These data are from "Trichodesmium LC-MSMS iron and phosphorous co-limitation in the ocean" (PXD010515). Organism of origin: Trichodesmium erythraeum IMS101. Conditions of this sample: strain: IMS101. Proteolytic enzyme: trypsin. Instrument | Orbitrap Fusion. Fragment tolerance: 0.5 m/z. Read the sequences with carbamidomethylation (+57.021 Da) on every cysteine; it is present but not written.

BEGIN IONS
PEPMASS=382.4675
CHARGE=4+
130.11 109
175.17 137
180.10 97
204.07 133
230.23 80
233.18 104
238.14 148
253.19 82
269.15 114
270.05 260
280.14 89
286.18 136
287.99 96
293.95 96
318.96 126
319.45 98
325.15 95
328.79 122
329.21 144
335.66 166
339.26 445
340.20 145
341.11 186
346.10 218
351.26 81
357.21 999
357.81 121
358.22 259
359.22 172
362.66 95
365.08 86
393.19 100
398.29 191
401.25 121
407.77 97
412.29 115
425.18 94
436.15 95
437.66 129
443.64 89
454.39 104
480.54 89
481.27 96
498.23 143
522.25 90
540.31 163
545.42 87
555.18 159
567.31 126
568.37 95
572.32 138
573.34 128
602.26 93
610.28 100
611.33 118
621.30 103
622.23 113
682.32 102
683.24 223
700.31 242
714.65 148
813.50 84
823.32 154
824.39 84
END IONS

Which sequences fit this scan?
RISPIM[Oxidation]IQRPDGK
How sure: 99%

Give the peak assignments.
[(204.07, "y2+"), (329.21, "a3+"), (339.26, "b3-H2O+"), (357.21, "b3+"), (357.81, "b6++"), (567.31, "b5+"), (572.32, "y5+"), (700.31, "y6+"), (813.50, "y7+")]

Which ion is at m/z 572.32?
At m/z 572.32: y5+, corresponding to the last 5 residues (RPDGK), charge 1+.

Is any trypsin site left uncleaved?
The peptide has 1, after R1.

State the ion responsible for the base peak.
The m/z 357.21 peak is b3+, meaning the first 3 residues (RIS), charge 1+.

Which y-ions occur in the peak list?
y2, y5, y6 and y7.